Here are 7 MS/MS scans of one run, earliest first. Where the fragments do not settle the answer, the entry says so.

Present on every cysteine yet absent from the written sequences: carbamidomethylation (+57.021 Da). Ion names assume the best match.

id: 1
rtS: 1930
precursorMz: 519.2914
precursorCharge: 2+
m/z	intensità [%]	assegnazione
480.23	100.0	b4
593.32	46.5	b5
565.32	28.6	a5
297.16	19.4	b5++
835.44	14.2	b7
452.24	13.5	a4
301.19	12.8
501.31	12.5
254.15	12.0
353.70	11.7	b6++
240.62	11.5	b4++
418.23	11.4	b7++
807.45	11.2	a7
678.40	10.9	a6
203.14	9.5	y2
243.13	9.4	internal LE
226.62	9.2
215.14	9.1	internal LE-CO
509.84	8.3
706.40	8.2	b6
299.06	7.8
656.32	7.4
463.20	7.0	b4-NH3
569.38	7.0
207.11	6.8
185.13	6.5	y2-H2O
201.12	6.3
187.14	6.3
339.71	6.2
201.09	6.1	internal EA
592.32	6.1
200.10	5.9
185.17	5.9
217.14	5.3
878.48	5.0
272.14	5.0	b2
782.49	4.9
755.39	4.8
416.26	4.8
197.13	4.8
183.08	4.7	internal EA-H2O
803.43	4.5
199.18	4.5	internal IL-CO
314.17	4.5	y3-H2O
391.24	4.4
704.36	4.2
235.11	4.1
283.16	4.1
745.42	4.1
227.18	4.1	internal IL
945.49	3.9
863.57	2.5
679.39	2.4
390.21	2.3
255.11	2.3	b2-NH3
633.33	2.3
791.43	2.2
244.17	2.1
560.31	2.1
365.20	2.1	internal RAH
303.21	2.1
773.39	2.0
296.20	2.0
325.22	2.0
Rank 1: DRAHILEAL [strong]
Explained intensity: 64%

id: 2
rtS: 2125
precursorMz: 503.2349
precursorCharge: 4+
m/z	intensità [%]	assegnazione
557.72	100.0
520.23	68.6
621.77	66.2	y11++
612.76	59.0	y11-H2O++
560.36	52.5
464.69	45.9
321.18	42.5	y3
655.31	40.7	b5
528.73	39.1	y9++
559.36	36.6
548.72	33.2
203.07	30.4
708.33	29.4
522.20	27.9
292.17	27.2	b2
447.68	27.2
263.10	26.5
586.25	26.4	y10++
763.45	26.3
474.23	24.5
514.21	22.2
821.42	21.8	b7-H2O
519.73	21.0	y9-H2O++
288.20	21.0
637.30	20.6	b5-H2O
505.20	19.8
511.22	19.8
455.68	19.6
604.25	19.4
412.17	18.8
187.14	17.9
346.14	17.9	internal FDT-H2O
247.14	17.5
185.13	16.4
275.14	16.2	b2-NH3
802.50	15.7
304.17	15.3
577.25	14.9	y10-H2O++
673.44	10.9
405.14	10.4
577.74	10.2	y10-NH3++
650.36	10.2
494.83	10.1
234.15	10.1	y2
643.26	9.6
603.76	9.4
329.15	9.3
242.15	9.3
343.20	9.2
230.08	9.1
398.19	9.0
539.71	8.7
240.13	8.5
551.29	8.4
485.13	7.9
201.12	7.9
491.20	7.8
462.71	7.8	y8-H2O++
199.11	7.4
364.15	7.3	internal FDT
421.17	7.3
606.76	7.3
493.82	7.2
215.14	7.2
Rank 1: YKFDTIADNENLNISSK + a calcium ion in place of two protons (+37.947 Da) (site open) [weak]

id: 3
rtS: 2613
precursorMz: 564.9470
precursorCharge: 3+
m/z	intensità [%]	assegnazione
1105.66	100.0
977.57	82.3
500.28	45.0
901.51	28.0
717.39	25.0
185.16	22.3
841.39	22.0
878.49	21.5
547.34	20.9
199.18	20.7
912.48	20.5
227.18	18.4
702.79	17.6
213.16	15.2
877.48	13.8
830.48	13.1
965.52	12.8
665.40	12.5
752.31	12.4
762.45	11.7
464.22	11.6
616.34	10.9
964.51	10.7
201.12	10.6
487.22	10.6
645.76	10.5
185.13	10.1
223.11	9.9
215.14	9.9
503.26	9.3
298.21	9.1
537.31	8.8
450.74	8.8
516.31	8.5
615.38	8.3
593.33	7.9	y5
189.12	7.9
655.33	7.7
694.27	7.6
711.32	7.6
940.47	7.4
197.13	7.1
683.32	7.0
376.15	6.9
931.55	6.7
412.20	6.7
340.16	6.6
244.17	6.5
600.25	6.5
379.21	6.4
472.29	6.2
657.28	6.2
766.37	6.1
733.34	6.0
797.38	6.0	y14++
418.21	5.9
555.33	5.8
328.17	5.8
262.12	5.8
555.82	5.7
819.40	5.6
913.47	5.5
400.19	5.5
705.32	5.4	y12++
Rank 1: VALAENDLHVPTFTK and a calcium ion in place of two protons (+37.947 Da), position not fixed by the fragments [weak]

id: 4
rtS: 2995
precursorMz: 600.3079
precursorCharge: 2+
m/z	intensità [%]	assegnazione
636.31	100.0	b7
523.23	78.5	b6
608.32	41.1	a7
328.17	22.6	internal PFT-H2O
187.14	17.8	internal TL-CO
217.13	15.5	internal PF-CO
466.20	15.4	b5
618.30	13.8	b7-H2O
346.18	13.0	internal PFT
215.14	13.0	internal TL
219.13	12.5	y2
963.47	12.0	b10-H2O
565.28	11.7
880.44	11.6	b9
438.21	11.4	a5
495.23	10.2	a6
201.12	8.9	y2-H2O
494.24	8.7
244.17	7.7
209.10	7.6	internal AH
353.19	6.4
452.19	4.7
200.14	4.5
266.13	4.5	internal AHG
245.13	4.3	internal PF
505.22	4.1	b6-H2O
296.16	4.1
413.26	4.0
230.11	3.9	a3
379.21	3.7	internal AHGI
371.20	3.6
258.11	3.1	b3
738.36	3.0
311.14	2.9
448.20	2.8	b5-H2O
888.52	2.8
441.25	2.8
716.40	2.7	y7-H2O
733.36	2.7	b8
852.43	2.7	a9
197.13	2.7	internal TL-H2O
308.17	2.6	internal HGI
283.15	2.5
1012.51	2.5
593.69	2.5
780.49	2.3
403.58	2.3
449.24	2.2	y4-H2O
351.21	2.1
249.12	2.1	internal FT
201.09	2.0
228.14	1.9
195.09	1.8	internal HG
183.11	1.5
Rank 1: AADAHGIPFTLS [very strong]
Explained intensity: 84%

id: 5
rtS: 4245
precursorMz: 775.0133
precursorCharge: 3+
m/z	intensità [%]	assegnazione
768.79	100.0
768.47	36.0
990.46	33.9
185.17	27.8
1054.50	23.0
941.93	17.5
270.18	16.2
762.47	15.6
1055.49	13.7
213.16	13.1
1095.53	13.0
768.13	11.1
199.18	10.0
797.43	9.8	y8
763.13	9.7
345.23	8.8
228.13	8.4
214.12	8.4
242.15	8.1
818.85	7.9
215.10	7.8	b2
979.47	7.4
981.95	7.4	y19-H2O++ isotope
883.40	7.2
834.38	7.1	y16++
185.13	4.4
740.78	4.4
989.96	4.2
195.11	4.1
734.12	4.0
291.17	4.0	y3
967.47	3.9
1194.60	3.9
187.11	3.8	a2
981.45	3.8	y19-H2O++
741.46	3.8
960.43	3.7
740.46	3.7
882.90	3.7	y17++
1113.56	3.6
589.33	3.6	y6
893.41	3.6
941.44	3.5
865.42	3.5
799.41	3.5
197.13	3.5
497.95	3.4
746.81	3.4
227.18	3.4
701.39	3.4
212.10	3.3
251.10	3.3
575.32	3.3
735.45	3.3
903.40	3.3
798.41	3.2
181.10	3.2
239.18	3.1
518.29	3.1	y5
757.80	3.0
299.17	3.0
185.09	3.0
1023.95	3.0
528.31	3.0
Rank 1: VDENTPMEETASALAHAVQSGK and a calcium ion in place of two protons (+37.947 Da), position not fixed by the fragments [weak]

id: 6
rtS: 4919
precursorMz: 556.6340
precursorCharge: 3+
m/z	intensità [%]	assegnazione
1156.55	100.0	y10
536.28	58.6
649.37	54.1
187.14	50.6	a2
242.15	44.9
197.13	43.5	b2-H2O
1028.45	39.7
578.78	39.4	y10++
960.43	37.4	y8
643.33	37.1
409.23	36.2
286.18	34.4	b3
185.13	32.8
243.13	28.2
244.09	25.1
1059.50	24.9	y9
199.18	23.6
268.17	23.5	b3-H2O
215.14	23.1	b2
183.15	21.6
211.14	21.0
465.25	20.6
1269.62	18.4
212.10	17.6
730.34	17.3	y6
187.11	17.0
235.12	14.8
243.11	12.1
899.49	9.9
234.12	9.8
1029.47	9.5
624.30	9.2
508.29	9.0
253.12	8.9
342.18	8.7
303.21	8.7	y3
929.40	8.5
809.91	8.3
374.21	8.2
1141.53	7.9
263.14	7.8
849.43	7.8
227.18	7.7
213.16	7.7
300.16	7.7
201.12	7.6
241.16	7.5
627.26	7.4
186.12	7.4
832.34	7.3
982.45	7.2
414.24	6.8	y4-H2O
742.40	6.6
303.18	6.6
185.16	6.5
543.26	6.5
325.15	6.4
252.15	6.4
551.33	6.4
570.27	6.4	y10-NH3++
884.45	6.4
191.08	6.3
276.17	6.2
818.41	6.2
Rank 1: ITAILPVTEFEEGVK with a sodium ion in place of a proton (+21.982 Da); the site is not settled [strong]

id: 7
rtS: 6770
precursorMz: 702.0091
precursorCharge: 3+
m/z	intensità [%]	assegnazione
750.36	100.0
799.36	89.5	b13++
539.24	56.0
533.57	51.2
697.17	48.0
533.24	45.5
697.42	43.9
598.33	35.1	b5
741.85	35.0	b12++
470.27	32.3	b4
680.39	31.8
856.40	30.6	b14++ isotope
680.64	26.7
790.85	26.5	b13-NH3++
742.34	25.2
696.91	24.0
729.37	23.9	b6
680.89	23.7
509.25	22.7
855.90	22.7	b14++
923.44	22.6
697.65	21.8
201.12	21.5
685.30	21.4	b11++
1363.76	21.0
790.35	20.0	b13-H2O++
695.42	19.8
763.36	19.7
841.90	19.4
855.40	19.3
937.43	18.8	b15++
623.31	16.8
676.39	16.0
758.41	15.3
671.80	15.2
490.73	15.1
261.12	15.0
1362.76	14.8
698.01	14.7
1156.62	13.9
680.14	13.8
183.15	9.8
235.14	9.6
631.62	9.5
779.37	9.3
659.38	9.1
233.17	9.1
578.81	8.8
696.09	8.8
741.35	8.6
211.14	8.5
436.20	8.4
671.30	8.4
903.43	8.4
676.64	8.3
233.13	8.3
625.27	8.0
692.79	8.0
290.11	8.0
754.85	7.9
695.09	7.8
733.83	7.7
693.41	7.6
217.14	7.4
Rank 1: ARLEQMPVNEYLDLYVI with a calcium ion in place of two protons (+37.947 Da); the site is not settled [strong]

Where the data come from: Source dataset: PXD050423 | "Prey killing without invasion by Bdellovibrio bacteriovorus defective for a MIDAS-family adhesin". Proteomics of empty E. coli prey bdelloplasts left after predation by a Bdellovibrio bacteriovorus mutant lacking the MIDAS adhesin gene bd0875. The aim was to show that predator proteins secreted during failed invasion remain in the dead prey. A single enriched sample was analysed. Urea denaturation, TCEP reduction, chloroacetamide alkylation, LysC and trypsin digestion, C18 stage-tip desalting; nanoLC (C18, 120 min gradient) on Q Exactive, DDA, HCD. Sample details: organism: Escherichia coli prey with Bdellovibrio bacteriovorus predator; strain: B. bacteriovorus HD100 Δbd0875 on E. coli S17-1; material: empty bdelloplasts enriched by Percoll gradient; genotype: predator deletion of bd0875 (MIDAS adhesin). Protein digestion was performed with trypsin. Data were collected with HCD fragmentation on Q Exactive.